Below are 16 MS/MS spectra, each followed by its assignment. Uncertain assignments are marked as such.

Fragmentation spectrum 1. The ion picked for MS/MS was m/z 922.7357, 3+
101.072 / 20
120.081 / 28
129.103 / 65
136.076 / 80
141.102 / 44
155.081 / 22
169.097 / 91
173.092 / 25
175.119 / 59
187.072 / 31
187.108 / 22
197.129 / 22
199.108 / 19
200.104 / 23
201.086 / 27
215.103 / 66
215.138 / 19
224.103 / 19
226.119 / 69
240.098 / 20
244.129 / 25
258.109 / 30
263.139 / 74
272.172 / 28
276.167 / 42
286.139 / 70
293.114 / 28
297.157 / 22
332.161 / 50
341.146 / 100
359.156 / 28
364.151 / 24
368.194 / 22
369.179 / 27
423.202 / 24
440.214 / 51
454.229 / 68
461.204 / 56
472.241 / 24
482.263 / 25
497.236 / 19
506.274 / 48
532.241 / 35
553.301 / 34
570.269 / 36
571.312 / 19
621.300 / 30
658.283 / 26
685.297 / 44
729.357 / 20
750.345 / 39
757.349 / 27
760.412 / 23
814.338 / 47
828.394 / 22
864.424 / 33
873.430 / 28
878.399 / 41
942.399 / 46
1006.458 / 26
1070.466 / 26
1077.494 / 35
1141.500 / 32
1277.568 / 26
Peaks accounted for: 101.07: imm Q, 120.08: imm F, 136.08: imm Y, 175.12: y1, 187.11: a2, 215.10: b2, 226.12: int. AAT-H2O, 244.13: int. AAT, 258.11: int. DAA, 276.17: y2, 286.14: b3, 332.16: int. PAY, 359.16: int. DAAT, 364.15: int. AYE, 423.20: y3, 440.21: b5-H2O, 461.20: int. PAYE, 506.27: y4-CH4SO, 532.24: int. PAYEA, 553.30: b6-H2O, 570.27: y4, 571.31: b6, 621.30: y5-CH4SO, 685.30: y5, 750.35: y6-CH4SO, 814.34: y6, 878.40: y7-CH4SO, 942.40: y7, 1006.46: y8-CH4SO, 1070.47: y8, 1077.49: y9-CH4SO, 1141.50: y9, 1277.57: y11-CH4SO
ID: VDAATLPAYEAGS[Phospho]VAEAQQEDFM[Oxidation]TR (80%); else VDAATLPAY[Phospho]EAGSVAEAQQEDFM[Oxidation]TR (15%); else VDAAT[Phospho]LPAYEAGSVAEAQQEDFM[Oxidation]TR (5%)

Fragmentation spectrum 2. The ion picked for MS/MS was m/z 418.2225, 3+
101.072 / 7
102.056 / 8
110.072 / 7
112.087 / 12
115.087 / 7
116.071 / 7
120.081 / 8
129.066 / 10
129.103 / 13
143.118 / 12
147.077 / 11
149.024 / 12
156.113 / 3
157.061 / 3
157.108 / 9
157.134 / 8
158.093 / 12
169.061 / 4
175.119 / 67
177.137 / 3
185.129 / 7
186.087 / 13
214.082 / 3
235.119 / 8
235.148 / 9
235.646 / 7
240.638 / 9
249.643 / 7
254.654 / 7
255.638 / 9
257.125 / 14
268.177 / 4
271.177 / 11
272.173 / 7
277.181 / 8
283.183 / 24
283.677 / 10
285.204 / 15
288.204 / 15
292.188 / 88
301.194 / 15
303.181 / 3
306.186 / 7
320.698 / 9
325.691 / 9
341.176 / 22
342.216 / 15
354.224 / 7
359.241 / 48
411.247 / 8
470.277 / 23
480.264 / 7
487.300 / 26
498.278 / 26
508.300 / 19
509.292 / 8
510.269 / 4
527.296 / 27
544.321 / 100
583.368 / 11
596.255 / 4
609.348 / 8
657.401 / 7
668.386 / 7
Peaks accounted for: 101.07: imm Q, 112.09: imm R-NH3, 157.11: y1-H2O, 157.13: int. AL-CO, 158.09: y1-NH3, 175.12: y1, 185.13: int. AL, 186.09: int. GQ, 249.64: b5-H3PO4++, 257.13: int. GQA, 268.18: b2-NH3, 271.18: y2-NH3, 285.20: b2, 288.20: y2, 306.19: b6-H3PO4++, 342.22: y3-NH3, 354.22: b3-H3PO4, 359.24: y3, 470.28: y4-NH3, 487.30: y4, 498.28: b5-H3PO4, 527.30: y5-NH3, 544.32: y5, 596.26: b5, 657.40: y6, 668.39: b7-H3PO4
ID: RKS[Phospho]SGLGQALR (75%); else RKSS[Phospho]GLGQALR (20%)

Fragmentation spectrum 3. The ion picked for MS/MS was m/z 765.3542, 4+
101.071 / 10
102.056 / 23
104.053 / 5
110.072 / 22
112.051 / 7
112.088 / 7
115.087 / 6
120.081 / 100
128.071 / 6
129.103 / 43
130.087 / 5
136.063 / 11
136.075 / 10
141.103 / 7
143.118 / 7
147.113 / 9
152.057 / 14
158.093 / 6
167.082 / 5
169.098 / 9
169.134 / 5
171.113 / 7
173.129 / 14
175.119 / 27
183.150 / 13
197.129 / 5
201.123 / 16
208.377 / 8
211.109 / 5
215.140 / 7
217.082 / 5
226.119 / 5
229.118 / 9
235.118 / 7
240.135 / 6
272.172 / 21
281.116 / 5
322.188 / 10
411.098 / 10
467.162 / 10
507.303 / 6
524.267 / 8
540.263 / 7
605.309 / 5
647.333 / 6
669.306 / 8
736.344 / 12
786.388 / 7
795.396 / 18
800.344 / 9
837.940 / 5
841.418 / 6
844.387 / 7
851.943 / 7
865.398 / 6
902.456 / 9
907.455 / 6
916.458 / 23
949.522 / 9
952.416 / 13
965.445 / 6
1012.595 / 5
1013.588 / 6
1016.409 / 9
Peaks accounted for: 101.07: imm Q, 102.06: a1, 104.05: imm M, 110.07: imm H, 112.09: imm R-NH3, 120.08: imm F, 158.09: y1-NH3, 173.13: int. IS-CO, 175.12: y1, 201.12: int. IS, 217.08: int. SE, 235.12: y3++, 322.19: y2, 540.26: y4, 605.31: y5-CH4SO, 669.31: y5, 736.34: y6-CH4SO, 795.40: b8-H3PO4, 800.34: y6, 844.39: b15++, 851.94: b16-H3PO4++, 916.46: b17-H3PO4++, 952.42: y8-CH4SO, 965.45: b17++, 1016.41: y8
ID: ERAQS[Phospho]LAGHRPSSTELEISEMEAM[Oxidation]FR (35%); else ERAQSLAGHRPS[Phospho]STELEISEMEAM[Oxidation]FR (20%); else ERAQSLAGHRPSS[Phospho]TELEISEMEAM[Oxidation]FR (20%); else ERAQSLAGHRPSST[Phospho]ELEISEMEAM[Oxidation]FR (5%)

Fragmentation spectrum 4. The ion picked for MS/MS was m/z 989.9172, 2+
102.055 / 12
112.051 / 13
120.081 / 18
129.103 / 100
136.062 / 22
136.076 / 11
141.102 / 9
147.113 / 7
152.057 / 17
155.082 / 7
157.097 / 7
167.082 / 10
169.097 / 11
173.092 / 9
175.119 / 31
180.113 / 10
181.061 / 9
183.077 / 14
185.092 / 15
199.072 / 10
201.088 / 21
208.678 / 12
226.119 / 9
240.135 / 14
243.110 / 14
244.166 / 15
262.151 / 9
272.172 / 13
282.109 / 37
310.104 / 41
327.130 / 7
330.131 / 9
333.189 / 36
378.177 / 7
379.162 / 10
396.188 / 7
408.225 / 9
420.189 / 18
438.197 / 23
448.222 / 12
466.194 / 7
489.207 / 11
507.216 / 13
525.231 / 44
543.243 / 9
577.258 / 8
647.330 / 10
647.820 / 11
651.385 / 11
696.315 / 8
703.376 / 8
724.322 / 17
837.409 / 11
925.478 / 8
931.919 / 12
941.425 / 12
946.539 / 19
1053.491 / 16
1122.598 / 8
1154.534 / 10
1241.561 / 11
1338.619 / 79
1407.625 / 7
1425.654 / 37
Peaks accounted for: 102.06: imm E, 120.08: imm F, 175.12: y1, 199.07: b2-H3PO4, 262.15: y2, 333.19: y3, 448.22: y4, 543.24: b5-H3PO4, 577.26: y5, 724.32: y6, 837.41: y7, 1053.49: y9, 1154.53: y10, 1241.56: y11, 1338.62: y12, 1407.63: y13-H2O, 1425.65: y13
ID: [Acetyl]-S[Phospho]SEKSPSTSEIFEDASR (70%); else [Acetyl]-SS[Phospho]EKSPSTSEIFEDASR (15%); else [Acetyl]-SSEKS[Phospho]PSTSEIFEDASR (10%)

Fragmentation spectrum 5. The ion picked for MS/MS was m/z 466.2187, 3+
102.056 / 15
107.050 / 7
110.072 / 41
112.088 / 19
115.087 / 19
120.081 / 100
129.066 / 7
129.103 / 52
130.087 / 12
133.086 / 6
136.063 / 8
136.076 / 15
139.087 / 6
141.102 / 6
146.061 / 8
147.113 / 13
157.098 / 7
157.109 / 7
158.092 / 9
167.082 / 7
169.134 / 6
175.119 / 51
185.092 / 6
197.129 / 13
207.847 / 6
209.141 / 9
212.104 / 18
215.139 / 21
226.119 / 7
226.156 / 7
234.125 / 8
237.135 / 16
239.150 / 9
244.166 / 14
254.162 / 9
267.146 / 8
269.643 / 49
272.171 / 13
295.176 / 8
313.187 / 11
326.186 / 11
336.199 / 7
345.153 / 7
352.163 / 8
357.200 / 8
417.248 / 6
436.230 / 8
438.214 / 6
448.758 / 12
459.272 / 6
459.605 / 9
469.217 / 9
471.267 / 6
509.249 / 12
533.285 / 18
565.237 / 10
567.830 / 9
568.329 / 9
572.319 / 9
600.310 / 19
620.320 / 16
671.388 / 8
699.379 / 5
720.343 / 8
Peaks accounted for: 110.07: imm H, 112.09: imm R-NH3, 120.08: imm F, 136.08: imm Y, 157.11: y1-H2O, 158.09: y1-NH3, 175.12: y1, 209.14: a2, 237.14: b2, 267.15: y4++, 436.23: y3, 469.22: b4-H3PO4, 533.29: y4, 620.32: y5
ID: HVYS[Phospho]PLSPNFR (95%)

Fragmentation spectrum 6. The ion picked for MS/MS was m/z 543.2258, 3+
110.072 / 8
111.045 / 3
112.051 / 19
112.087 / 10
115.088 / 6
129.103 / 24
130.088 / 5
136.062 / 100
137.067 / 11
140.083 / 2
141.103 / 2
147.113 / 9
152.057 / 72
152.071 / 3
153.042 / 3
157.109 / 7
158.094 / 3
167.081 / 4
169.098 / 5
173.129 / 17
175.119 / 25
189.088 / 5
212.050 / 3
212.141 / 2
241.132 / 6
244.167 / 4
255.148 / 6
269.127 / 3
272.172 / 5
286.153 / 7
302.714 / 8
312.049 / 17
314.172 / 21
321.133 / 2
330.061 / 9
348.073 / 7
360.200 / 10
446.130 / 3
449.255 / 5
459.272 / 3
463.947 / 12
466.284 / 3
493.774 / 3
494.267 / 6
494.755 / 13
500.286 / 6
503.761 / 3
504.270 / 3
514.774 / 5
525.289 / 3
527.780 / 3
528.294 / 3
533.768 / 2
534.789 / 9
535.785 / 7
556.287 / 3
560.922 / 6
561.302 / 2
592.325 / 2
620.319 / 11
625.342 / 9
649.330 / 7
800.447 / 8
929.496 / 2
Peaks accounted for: 110.07: imm H, 112.09: imm R-NH3, 157.11: y1-H2O, 158.09: y1-NH3, 173.13: a2, 175.12: y1, 286.15: y3-NH3, 360.20: y4, 459.27: y5, 528.29: y6-H3PO4, 625.34: y7-H3PO4
ID: TVSNHQAS[Phospho]PS[Phospho]VGGAR (65%); else TVS[Phospho]NHQAS[Phospho]PSVGGAR (10%); else T[Phospho]VSNHQAS[Phospho]PSVGGAR (5%)

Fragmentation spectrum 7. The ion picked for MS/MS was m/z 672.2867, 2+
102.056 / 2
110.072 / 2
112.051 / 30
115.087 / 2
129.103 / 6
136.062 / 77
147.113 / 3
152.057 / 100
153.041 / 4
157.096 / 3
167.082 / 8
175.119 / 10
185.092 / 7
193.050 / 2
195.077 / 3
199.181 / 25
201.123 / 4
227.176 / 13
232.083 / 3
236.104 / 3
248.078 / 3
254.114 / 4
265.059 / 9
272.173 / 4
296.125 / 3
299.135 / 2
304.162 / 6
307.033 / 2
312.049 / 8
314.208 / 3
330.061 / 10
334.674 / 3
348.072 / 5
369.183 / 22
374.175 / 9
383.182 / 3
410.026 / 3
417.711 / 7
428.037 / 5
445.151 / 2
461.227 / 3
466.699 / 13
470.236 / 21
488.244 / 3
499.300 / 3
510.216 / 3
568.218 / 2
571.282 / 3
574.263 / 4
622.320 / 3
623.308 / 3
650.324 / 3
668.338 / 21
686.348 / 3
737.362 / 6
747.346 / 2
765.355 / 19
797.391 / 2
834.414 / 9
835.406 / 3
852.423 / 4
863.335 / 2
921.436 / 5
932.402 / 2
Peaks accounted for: 102.06: imm E, 175.12: y1, 199.18: a2, 227.18: b2, 304.16: y2, 334.67: y6-H3PO4++, 466.70: y8-H2O++, 470.24: y4-H3PO4, 510.22: y9-H3PO4++, 568.22: y4, 571.28: y5-H3PO4, 623.31: prec-H3PO4++, 668.34: y6-H3PO4, 852.42: y8-H3PO4, 932.40: y8-H2O
ID: IIS[Phospho]PSPTPS[Phospho]ER (30%); else IISPS[Phospho]PTPS[Phospho]ER (25%); else IIS[Phospho]PSPT[Phospho]PSER (20%); else IISPS[Phospho]PT[Phospho]PSER (20%)

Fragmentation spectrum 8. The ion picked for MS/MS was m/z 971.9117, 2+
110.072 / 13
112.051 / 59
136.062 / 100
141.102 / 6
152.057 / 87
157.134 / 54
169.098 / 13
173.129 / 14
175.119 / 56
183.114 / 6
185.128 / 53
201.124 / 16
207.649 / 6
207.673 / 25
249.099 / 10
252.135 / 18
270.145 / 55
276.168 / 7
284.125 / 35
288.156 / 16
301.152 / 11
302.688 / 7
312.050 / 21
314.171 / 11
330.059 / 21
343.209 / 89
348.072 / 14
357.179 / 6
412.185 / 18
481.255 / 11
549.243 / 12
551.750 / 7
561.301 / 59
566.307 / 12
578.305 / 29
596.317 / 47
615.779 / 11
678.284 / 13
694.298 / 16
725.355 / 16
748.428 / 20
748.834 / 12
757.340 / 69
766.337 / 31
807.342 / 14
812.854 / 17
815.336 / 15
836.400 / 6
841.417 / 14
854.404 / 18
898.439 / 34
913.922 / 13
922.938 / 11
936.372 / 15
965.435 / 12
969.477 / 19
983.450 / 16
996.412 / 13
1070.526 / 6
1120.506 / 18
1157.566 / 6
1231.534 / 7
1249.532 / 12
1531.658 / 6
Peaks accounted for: 110.07: imm H, 157.13: a2, 175.12: y1, 185.13: b2, 284.13: int. PAD, 314.17: b3, 343.21: y3, 412.19: int. PADQ, 549.24: int. PADQH, 551.75: b10-H2O++, 596.32: y6-H3PO4, 678.28: int. PADQHE, 694.30: y6, 725.36: b7, 766.34: y14-H3PO4++, 815.34: y14++, 854.40: y8-H3PO4, 922.94: prec-H3PO4++, 983.45: y9-H3PO4, 1120.51: b10, 1231.53: b11-H2O, 1249.53: b11, 1531.66: y14-H3PO4
ID: ALEPADQHEEEPSS[Phospho]PAR (90%); else ALEPADQHEEEPS[Phospho]SPAR (10%)

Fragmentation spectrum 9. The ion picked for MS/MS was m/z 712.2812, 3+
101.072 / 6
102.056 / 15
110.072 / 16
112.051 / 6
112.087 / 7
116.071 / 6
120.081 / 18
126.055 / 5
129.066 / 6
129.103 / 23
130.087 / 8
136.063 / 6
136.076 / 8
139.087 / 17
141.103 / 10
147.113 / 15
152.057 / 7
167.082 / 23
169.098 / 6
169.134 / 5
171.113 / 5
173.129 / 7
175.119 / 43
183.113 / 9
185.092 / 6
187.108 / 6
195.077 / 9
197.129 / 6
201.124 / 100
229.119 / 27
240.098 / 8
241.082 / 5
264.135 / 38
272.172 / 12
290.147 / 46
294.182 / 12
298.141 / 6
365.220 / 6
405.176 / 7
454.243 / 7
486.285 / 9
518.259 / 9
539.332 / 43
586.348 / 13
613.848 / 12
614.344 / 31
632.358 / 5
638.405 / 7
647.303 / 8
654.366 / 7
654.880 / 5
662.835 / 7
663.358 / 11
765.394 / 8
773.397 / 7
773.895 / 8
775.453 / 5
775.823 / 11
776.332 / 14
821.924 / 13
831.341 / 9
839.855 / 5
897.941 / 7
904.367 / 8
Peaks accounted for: 101.07: imm Q, 102.06: imm E, 112.09: imm R-NH3, 120.08: imm F, 175.12: y1, 201.12: a2, 229.12: b2, 290.15: y2, 405.18: y3, 518.26: y4, 647.30: y5, 775.82: y13-H3PO4++, 839.86: y14-H3PO4++, 904.37: y15-H3PO4++
ID: DLEQGFRDDS[Phospho]DEEIDDR with an M+1 precursor (90%)

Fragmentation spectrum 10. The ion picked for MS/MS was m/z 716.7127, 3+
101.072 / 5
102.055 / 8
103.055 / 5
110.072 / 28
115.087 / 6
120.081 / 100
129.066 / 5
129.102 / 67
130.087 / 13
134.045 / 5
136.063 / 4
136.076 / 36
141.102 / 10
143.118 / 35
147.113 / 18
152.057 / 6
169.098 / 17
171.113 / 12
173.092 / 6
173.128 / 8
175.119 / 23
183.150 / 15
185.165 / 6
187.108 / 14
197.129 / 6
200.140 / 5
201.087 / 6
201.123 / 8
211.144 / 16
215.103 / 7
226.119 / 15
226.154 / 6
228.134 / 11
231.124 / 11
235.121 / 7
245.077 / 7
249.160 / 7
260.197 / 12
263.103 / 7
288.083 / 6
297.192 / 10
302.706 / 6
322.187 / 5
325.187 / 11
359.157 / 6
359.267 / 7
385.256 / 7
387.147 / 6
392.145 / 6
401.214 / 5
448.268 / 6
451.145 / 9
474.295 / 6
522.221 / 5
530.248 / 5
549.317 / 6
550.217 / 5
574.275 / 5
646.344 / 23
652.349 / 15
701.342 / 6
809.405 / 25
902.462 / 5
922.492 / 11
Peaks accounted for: 102.06: imm E, 120.08: imm F, 129.10: y1-H2O, 130.09: y1-NH3, 136.08: imm Y, 143.12: a2, 147.11: y1, 171.11: b2, 226.12: int. PAG, 228.13: int. AGV, 260.20: y2, 288.08: int. GDD, 325.19: int. NLP, 359.27: y3, 392.15: int. FDE, 451.15: int. YGDD, 474.30: y4, 646.34: y6, 809.41: y7, 902.46: b8, 922.49: y8
ID: GIFDELNLPAGVLYGDDVLK (90%)

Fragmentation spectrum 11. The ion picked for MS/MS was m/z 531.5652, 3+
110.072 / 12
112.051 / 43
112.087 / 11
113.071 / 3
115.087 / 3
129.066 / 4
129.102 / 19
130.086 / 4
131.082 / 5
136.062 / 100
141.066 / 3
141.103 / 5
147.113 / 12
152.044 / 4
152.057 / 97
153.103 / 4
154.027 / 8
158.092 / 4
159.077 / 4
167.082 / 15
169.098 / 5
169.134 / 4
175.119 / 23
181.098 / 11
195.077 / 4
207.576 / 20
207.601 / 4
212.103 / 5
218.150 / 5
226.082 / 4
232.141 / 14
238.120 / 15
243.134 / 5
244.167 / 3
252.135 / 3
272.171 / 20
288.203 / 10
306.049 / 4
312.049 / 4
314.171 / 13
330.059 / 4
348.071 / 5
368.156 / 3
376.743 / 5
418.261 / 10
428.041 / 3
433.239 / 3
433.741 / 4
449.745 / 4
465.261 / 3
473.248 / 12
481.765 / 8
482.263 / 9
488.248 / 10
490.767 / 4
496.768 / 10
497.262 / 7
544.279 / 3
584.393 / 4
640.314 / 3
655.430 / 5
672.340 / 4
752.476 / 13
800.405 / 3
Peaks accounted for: 110.07: imm H, 112.09: imm R-NH3, 131.08: a2, 141.07: b2-H2O, 158.09: y1-NH3, 159.08: b2, 175.12: y1, 473.25: y5, 544.28: y6, 640.31: y13-H3PO4++, 672.34: y7, 800.41: y8
ID: ASGS[Phospho]VSSHQQAGGPSR (55%); else ASGSVS[Phospho]SHQQAGGPSR (20%); else ASGSVSS[Phospho]HQQAGGPSR (15%)

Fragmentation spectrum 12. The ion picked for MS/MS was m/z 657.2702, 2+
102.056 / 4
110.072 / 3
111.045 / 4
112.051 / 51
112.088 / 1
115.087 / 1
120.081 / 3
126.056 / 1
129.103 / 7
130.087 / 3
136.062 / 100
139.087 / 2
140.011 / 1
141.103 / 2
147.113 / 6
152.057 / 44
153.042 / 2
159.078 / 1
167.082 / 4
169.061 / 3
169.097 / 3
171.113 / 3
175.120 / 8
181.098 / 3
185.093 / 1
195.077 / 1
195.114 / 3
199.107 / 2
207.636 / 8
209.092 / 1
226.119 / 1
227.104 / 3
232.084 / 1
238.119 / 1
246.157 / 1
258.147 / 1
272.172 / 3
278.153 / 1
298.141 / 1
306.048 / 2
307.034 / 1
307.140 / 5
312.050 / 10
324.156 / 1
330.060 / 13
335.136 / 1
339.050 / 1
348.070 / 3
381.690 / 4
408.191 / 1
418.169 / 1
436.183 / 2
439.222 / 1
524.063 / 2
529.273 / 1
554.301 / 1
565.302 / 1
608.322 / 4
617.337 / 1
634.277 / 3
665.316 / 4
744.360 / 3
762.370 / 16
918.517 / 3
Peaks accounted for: 102.06: a1, 129.10: y1-H2O, 130.09: y1-NH3, 147.11: y1, 159.08: a2, 169.06: b2-H2O, 258.15: y2-H2O, 324.16: y5-H2O++, 381.69: y6++, 439.22: y3, 665.32: y5, 744.36: y6-H2O, 762.37: y6
ID: EGS[Phospho]PTPPEYEK (85%); else EGSPT[Phospho]PPEYEK (5%)

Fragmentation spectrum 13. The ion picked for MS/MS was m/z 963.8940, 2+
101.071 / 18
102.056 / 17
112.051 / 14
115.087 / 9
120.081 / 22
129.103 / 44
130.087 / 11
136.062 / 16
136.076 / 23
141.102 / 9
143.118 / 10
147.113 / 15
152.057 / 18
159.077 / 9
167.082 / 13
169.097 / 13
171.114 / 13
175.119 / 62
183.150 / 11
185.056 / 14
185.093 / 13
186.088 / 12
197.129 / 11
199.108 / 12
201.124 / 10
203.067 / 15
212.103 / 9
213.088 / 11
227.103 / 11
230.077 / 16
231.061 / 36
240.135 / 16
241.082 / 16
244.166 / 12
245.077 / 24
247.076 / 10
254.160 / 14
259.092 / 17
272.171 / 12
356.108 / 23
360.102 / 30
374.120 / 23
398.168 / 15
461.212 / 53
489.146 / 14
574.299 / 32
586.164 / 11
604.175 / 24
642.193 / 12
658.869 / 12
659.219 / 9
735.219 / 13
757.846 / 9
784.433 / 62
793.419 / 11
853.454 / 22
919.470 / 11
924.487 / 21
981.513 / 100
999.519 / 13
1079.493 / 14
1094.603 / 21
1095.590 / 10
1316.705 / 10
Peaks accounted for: 102.06: imm E, 143.12: int. IG-CO, 171.11: int. IG, 175.12: y1, 203.07: a2, 230.08: int. ND, 231.06: b2, 241.08: int. EE-H2O, 245.08: int. DE, 247.08: int. DM, 259.09: int. EE, 356.11: int. DEE-H2O, 360.10: b3, 374.12: int. DEE, 461.21: y4, 489.15: b4, 574.30: y5, 586.16: b5-H2O, 604.18: b5, 735.22: b6, 784.43: y7, 853.45: y8-H3PO4, 924.49: y9-H3PO4, 981.51: y10-H3PO4, 1079.49: y10, 1094.60: y11-H3PO4
ID: DDEEDMIGAS[Phospho]PILGNDR (99%)

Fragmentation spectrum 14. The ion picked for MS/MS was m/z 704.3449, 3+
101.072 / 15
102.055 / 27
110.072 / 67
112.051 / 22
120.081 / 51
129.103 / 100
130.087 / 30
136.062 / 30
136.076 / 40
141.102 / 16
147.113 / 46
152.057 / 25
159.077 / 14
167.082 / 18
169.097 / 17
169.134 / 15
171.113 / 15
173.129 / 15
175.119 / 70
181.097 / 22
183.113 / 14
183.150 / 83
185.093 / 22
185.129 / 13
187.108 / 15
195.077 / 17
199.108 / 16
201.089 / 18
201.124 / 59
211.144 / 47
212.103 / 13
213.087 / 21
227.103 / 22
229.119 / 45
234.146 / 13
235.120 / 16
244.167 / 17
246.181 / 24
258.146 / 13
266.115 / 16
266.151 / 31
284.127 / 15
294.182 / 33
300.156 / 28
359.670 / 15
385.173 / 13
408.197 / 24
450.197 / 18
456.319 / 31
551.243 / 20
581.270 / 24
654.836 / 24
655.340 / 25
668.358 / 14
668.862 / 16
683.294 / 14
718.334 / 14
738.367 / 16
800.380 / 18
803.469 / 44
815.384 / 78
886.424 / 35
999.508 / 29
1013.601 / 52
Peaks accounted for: 102.06: imm E, 175.12: y1, 213.09: b2-H3PO4, 284.13: b3-H3PO4, 385.17: b4-H3PO4, 800.38: b8-H3PO4, 803.47: y7, 1013.60: y9
ID: [Acetyl]-S[Phospho]TATTTNVAEPITAETILR (35%); else [Acetyl]-ST[Phospho]ATTTNVAEPITAETILR (35%); else [Acetyl]-STAT[Phospho]TTNVAEPITAETILR (10%)

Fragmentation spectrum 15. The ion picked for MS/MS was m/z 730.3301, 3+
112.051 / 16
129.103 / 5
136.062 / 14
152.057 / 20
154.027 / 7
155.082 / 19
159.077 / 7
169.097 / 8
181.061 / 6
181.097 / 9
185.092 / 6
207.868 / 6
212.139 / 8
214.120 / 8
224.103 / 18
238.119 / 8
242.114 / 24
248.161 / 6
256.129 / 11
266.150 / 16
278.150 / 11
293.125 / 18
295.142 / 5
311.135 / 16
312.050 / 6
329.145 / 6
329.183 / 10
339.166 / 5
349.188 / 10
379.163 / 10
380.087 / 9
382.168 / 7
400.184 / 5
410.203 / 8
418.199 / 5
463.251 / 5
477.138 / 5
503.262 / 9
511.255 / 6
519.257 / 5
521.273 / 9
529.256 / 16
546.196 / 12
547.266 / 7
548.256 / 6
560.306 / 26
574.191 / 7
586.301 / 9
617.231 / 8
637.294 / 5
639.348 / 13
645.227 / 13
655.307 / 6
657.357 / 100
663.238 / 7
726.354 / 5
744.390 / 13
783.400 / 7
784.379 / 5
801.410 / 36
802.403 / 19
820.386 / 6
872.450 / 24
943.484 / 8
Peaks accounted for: 129.10: y1-H2O, 329.18: y6++, 511.26: int. PLGEN, 521.27: y10++, 560.31: y5, 639.35: y6-H2O, 657.36: y6
ID: [Acetyl]-MASVQGM[Oxidation]S[Phospho]FAVGDLPLGENK (30%); else [Acetyl]-M[Oxidation]ASVQGMS[Phospho]FAVGDLPLGENK (15%); else [Acetyl]-M[Oxidation]AS[Phospho]VQGMSFAVGDLPLGENK (10%)

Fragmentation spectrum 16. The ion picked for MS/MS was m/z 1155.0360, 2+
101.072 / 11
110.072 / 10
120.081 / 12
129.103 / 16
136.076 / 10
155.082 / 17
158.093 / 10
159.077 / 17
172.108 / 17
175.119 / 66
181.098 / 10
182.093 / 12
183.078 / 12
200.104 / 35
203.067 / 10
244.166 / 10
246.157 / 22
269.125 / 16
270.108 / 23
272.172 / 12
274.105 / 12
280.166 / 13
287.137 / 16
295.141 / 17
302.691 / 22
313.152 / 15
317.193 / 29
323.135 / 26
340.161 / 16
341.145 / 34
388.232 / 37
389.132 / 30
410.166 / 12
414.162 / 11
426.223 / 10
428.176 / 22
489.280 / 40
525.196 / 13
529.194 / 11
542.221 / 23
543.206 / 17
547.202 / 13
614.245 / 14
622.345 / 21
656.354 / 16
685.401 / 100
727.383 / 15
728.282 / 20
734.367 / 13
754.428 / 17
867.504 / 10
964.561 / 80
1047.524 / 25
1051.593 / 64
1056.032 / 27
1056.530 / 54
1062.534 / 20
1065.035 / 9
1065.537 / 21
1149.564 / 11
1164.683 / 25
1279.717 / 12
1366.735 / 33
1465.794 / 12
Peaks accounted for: 101.07: a1, 158.09: y1-NH3, 159.08: int. AS, 172.11: a2, 175.12: y1, 182.09: b2-H2O, 183.08: b2-NH3, 200.10: b2, 203.07: int. SD, 246.16: y2, 269.13: b3-H2O, 270.11: b3-NH3, 274.11: int. ASD, 287.14: b3, 317.19: y3, 340.16: b4-H2O, 341.15: b4-NH3, 388.23: y4, 389.13: int. SDAD, 428.18: b5-NH3, 489.28: y5, 542.22: b6-H2O, 543.21: b6-NH3, 614.25: b7-NH3, 685.40: y7, 728.28: b8-H2O, 754.43: y8-H3PO4, 867.50: y9-H3PO4, 964.56: y10-H3PO4, 1051.59: y11-H3PO4, 1062.53: y10, 1149.56: y11, 1164.68: y12-H3PO4, 1279.72: y13-H3PO4, 1366.74: y14-H3PO4, 1465.79: y15-H3PO4
ID: QASASDADVSDISPLS[Phospho]PVTAAAR (99%)

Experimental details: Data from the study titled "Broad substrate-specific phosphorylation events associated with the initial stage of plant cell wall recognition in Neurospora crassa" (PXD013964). Species: Neurospora crassa. The proteins underwent trypsin digestion. Spectra from Q Exactive.